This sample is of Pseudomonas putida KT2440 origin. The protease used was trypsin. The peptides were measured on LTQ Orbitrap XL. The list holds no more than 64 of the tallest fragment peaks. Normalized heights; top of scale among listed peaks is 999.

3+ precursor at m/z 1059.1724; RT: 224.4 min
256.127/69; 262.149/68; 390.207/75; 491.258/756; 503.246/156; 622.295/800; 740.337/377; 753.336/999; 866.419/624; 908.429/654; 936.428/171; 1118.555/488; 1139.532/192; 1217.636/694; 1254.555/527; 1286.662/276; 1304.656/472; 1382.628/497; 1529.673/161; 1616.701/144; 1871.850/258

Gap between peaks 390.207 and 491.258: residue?
The gap comes to 101.051. The residue that fits is threonine (T), residue mass 101.048.

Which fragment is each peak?
256.127 int. SPA, 262.149 y2+, 390.207 y3+, 491.258 y4+, 503.246 b10++, 622.295 y5+, 740.337 b7+, 753.336 y6+, 866.419 y7+, 908.429 b9+, 936.428 y16++, 1118.555 b11+, 1139.532 y9+, 1217.636 b12+, 1254.555 y10+, 1286.662 b13-H2O+, 1304.656 b13+, 1382.628 y11+, 1529.673 y12+, 1616.701 y13+, 1871.850 y16+

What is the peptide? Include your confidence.
VADVMHSPAPIVSPASSFQDC[Carbamidomethyl]LLMMTQSR
Estimated probability: 99%

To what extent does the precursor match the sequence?
By calculation the m/z is 1059.1730, which means an error of -0.5 ppm.

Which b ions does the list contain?
b7, b9, b10, b11, b12 and b13.

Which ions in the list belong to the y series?
y2, y3, y4, y5, y6, y7, y9, y10, y11, y12, y13 and y16.